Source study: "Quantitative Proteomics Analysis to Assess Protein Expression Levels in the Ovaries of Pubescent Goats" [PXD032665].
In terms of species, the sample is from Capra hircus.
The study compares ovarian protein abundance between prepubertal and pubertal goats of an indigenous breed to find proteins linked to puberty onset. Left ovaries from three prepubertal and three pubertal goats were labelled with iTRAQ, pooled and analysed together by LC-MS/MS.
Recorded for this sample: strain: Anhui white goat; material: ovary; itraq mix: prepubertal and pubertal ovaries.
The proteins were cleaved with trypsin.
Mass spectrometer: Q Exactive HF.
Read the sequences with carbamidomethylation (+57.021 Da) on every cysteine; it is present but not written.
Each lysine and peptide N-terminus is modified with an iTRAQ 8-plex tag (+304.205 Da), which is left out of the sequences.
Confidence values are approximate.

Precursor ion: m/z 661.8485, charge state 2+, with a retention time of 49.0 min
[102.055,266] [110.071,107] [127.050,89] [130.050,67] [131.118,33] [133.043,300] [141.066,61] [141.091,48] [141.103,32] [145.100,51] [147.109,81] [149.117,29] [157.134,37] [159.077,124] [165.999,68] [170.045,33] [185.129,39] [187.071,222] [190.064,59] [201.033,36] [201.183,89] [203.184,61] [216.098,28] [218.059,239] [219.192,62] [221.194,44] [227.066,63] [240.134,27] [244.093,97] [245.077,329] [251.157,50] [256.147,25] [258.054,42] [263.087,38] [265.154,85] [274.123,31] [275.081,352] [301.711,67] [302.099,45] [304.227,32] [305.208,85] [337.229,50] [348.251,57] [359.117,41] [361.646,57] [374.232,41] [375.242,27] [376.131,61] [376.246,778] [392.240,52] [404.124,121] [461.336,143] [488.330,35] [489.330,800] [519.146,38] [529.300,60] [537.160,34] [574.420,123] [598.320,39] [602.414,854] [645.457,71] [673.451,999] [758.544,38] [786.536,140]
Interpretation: ALLAICGGED - confident
Mods: only the fixed ones
Calculated monoisotopic mass: 1321.6855 Da
Precursor mass error: -2.3 ppm
Share of listed intensity explained: 78%
Protein's organism: Capra hircus
Observed mass: 1321.682 Da
Order not shown by the fragments: C6-G8, E9-D10
Interpreted peaks: 263.087: y2; 537.160: y5; 376.246: b1; 489.330: b2; 602.414: b3; 673.451: b4; 786.536: b5; 245.077: y2-H2O; 302.099: y3-H2O; 359.117: y4-H2O; 519.146: y5-H2O; 348.251: a1; 461.336: a2; 574.420: a3; 645.457: a4; 758.544: a5; 157.134: internal LA-CO; 159.077: internal GE-CO; 185.129: internal LA; 187.071: internal GE; 190.064: internal CG-CO; 218.059: internal CG; 244.093: internal GGE; 274.123: internal IC; 275.081: internal CGG; 404.124: internal CGGE; 102.055: immonium E; 133.043: immonium C(cam); 305.208: whole tag